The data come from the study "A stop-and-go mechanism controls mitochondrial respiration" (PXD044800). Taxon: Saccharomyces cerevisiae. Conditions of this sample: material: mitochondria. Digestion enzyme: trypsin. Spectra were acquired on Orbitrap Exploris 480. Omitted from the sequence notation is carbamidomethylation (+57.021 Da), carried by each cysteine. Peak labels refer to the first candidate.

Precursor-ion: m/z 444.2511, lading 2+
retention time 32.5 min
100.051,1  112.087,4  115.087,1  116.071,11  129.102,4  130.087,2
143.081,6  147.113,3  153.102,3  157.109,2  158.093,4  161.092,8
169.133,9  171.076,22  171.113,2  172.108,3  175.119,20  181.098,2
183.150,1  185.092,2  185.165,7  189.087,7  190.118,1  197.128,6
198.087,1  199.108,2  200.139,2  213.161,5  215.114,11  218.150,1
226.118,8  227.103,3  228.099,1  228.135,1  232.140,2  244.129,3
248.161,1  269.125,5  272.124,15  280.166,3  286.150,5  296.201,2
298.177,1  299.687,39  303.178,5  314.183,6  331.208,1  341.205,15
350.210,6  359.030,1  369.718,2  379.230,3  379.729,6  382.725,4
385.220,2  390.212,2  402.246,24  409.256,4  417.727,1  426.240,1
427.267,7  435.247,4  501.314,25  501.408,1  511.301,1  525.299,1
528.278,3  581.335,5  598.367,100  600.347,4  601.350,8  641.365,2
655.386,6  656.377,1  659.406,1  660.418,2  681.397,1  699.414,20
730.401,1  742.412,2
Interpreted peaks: 175.119 (y1 +R), 303.178 (y2 +Q), 402.246 (y3 +V), 501.314 (y4 +V), 598.367 (y5 +P), 299.687 (y5^2), 699.414 (y6 +T), 350.210 (y6^2), 189.087 (b2 +ST), 157.109 (y1-H2O), 158.093 (y1-NH3), 286.150 (y2-NH3), 385.220 (y3-NH3), 581.335 (y5-NH3), 681.397 (y6-H2O), 341.205 (y6-H2O^2), 171.076 (b2-H2O), 272.124 (b3-H2O), 161.092 (a2), 435.247 (prec-H2O^2), 169.133 (int PV-CO), 171.113 (int TP-CO), 181.098 (int TP-H2O), 197.128 (int PV), 199.108 (int TP), 200.139 (int VQ-CO), 228.135 (int VQ), 280.166 (int TPV-H2O), 298.177 (int TPV), 112.087 (R-NH3 immonium)
Proposed sequence: STTPVVQR
Assignment confidence: almost certain
Next best: -
Explained intensity: 69%
Protein match: Protein MSS51, mitochondrial (MSS51, P32335)
Protein positions: 293-300
Precursor neutral mass: 886.488 Da
Residues whose order the peaks leave open: S1-T2